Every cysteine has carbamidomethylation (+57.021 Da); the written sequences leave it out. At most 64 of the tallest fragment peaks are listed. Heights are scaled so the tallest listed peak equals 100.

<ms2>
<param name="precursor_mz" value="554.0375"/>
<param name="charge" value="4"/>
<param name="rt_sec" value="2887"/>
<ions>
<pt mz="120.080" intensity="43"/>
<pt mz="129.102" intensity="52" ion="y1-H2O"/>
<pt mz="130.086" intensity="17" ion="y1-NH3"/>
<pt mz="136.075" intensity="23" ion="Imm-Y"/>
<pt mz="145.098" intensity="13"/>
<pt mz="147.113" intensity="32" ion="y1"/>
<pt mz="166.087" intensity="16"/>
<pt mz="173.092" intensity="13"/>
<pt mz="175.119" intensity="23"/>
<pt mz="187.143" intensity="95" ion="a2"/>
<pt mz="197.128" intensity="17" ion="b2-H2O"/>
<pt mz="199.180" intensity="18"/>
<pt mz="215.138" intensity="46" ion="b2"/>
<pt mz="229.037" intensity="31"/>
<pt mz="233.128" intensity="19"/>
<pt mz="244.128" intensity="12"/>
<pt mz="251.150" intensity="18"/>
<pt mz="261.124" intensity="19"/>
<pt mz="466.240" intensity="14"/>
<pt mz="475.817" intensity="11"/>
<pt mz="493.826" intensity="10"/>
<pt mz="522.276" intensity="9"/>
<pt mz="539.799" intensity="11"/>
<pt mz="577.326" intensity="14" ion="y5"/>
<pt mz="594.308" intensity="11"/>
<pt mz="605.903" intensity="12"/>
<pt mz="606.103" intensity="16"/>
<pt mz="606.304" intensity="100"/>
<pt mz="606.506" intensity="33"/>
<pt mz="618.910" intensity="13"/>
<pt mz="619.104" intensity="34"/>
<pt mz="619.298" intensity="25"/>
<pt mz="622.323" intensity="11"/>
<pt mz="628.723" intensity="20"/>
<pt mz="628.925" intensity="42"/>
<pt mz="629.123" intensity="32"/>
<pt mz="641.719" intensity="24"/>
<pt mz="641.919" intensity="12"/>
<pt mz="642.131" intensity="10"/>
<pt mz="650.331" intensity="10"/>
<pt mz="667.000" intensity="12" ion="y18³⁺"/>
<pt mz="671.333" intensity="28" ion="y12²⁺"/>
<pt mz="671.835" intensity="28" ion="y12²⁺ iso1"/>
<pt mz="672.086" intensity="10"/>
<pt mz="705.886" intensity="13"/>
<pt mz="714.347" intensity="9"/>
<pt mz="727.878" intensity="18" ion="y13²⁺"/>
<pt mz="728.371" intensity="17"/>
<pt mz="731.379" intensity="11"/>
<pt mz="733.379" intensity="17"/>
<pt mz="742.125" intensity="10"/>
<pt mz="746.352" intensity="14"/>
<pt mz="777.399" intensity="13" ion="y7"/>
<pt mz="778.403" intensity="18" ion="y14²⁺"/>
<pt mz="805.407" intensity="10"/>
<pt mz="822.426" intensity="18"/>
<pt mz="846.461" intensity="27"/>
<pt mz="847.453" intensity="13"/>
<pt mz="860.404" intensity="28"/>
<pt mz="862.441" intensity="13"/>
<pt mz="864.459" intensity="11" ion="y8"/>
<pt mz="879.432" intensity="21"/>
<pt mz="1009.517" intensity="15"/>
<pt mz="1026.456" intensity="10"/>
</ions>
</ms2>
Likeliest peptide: TIELNSTIADKYSAESSQKK
Confidence: fairly confident, 90%
Other possibilities: nothing close
Mods: none
Chemical formula: C94H157N25O36
Calculated monoisotopic mass: 2212.1223 Da
Share of listed intensity explained: 31%
Bonds covered: 8 of 19
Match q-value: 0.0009
Species: Homo sapiens
Neutral mass: 2212.121 Da
Stretches of unproven order: T1-I2, E3-S6, A9-Y12, A14-E15, S16-K19

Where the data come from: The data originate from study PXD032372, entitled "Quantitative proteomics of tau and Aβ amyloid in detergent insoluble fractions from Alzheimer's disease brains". The sample analysed here came from Homo sapiens. Digest: trypsin. Acquired on Orbitrap Eclipse with HCD.